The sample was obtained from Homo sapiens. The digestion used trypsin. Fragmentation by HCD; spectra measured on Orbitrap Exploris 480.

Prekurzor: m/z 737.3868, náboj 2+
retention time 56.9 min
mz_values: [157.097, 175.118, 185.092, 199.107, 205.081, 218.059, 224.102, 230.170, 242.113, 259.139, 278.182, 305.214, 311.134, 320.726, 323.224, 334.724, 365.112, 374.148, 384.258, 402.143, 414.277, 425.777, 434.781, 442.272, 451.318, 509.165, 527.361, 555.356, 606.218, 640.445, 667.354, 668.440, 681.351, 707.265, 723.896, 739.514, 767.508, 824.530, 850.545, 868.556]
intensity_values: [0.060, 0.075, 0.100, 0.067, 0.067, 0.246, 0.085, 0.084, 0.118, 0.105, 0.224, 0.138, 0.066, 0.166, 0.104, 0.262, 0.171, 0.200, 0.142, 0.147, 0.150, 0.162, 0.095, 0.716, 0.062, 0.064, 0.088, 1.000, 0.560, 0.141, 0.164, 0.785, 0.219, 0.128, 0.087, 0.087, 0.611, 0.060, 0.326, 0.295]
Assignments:
  205.081 y2+
  365.112 y3+
  509.165 y5+
  606.218 y6+
  707.265 y7+
  442.272 b1+
  555.356 b2+
  668.440 b3+
  767.508 b4+
  868.556 b5+
  434.781 b5++
  850.545 b5-H2O+
  425.777 b5-H2O++
  414.277 a1+
  527.361 a2+
  640.445 a3+
  739.514 a4+
  157.097 internal PS-CO
  185.092 internal PS
  199.107 internal TP
  218.059 internal GC(+57.02)
  224.102 internal PSG-H2O
  242.113 internal PSG
  402.143 internal PSGC(+57.02)
  305.214 cleaved tag
Candidates, best first:
- (+304.21)-HLIVTPSGC(+57.02)GE (confidence 99%)
Mass error: -1.9 ppm
Explained intensity: 76%
Cleavages seen: 8 of 10
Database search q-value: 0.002
Protein match: Complement C3 (C3, P01024)
Species: Homo sapiens